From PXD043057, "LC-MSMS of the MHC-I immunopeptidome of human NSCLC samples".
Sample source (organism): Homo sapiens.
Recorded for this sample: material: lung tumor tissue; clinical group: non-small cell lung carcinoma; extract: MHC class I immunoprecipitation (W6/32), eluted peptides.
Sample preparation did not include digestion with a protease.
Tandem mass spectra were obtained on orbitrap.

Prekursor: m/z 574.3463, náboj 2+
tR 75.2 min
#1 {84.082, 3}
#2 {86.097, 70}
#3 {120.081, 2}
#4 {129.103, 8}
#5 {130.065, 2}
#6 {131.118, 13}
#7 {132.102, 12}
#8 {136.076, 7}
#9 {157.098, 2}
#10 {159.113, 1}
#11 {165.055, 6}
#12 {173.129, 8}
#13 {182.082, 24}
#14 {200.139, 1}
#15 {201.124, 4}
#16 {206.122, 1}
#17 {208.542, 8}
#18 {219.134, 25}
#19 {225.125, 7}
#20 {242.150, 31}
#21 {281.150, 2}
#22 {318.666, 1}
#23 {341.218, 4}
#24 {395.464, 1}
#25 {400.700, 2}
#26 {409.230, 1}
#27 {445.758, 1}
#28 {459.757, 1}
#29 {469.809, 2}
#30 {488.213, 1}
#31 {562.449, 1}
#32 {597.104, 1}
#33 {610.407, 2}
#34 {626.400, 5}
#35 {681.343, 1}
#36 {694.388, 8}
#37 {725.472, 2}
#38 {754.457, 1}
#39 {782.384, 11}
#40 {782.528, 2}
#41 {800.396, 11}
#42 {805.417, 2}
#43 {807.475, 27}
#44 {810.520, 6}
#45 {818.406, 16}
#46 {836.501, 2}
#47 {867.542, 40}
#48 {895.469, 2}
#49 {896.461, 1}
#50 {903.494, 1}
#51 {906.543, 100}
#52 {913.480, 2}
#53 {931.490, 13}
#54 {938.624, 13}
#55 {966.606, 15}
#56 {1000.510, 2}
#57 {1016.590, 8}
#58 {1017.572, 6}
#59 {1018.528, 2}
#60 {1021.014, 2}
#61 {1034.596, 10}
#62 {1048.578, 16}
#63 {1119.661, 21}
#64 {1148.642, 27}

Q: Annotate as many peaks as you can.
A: 182.082 = y1 | 281.150 = y2 | 694.388 = y6 | 807.475 = y7 | 906.543 = y8 | 1034.596 = y9 | 242.150 = b2 | 341.218 = b3 | 610.407 = b5 | 810.520 = b7 | 867.542 = b8 | 966.606 = b9 | 1016.590 = y9-H2O | 1017.572 = y9-NH3 | 225.125 = b2-NH3 | 782.528 = a7 | 129.103 = internal GV-CO | 157.098 = internal GV | 173.129 = internal SI-CO | 201.124 = internal SI | 86.097 = imm L/I | 136.076 = imm Y

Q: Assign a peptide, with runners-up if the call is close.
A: {"IQVIRSIGVY": "firm, 99%"}

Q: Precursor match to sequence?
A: Against the calculated m/z of 574.3453, the error is +1.7 ppm.

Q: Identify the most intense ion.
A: The ion observed at m/z 906.543 is y8. It represents the last 8 residues (VIRSIGVY), charge 1+.

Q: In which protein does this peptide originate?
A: Cleavage and polyadenylation specificity factor subunit 7 (CPSF7, Q8N684), residues 99 to 108.

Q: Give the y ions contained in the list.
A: y1, y2, y6, y7, y8 and y9.